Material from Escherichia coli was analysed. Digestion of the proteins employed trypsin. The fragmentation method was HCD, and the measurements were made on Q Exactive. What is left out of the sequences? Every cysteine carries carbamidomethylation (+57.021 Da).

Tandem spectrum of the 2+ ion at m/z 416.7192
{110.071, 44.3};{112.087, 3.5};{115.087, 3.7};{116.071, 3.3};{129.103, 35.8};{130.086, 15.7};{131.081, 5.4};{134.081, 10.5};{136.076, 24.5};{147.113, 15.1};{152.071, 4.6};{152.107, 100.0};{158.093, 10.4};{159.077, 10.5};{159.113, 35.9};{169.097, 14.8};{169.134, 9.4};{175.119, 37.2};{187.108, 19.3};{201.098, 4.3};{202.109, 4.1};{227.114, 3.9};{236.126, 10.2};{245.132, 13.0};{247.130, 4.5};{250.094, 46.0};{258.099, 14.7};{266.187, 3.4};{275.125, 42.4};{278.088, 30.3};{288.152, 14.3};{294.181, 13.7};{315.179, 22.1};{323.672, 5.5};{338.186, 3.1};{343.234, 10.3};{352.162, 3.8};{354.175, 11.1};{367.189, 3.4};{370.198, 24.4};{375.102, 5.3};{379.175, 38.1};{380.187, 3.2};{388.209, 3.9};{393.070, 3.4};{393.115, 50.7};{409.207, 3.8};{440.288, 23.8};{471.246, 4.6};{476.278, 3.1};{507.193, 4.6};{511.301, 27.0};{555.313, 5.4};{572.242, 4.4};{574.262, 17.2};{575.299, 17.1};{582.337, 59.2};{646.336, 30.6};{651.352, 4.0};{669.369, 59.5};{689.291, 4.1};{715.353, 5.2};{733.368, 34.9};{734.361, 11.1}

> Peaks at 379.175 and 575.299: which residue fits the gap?
The spacing of 196.124 matches lysine (K) with crotonylation, whose residue mass is 196.121.

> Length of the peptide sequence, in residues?
7 residues in total.

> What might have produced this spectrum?
VSAK[Crotonyl]GM[Oxidation]R (confidence 99%)

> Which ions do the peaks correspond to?
112.087 (immonium R-NH3), 158.093 (y1-NH3), 159.113 (a2), 169.097 (b2-H2O), 175.119 (y1), 187.108 (b2), 288.152 (y4^2+), 315.179 (y3-CH4SO), 323.672 (y5^2+), 367.189 (y6^2+), 379.175 (y3), 511.301 (y4-CH4SO), 575.299 (y4), 582.337 (y5-CH4SO), 646.336 (y5), 669.369 (y6-CH4SO), 715.353 (y6-H2O), 733.368 (y6)

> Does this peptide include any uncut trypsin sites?
Count: 0.

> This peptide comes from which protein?
Large ribosomal subunit protein bL28 (rpmB, P0A7M4), residues 51 to 57.

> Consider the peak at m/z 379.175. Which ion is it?
The peak at m/z 379.175 belongs to y3, i.e. the last 3 residues (GMR), charge 1+.